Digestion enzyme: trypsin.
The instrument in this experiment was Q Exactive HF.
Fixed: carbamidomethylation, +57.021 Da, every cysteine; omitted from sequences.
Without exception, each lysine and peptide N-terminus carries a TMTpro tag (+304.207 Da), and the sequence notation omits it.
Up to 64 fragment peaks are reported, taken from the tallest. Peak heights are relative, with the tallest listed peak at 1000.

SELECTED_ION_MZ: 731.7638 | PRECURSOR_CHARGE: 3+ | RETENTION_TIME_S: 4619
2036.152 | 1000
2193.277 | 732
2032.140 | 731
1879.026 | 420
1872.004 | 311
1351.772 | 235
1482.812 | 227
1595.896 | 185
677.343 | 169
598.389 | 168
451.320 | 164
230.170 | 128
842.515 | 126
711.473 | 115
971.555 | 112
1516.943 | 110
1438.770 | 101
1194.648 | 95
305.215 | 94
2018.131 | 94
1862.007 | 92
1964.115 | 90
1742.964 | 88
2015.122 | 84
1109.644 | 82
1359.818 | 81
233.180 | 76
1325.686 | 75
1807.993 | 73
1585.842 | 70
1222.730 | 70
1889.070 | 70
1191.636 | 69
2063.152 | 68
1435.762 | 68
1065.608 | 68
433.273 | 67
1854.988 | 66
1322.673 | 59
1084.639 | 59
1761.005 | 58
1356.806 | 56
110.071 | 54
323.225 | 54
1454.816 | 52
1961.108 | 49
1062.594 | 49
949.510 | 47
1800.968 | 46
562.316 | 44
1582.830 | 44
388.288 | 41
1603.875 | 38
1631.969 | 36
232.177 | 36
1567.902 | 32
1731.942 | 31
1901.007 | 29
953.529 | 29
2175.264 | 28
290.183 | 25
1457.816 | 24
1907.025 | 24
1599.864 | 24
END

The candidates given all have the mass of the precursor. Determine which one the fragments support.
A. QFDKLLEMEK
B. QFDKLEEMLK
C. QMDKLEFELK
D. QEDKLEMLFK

Answer: D, QEDKLEMLFK.

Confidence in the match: 99%
Peaks accounted for: 305.215 [whole tag], 433.273 [b1], 451.320 [y1], 562.316 [b2], 598.389 [y2], 677.343 [b3], 711.473 [y3], 842.515 [y4], 971.555 [y5], 1084.639 [y6], 1109.644 [b4], 1222.730 [b5], 1351.772 [b6], 1454.816 [a7], 1482.812 [b7], 1516.943 [y7], 1567.902 [a8], 1595.896 [b8], 1631.969 [y8], 1742.964 [b9], 1761.005 [y9], 2193.277 [precursor]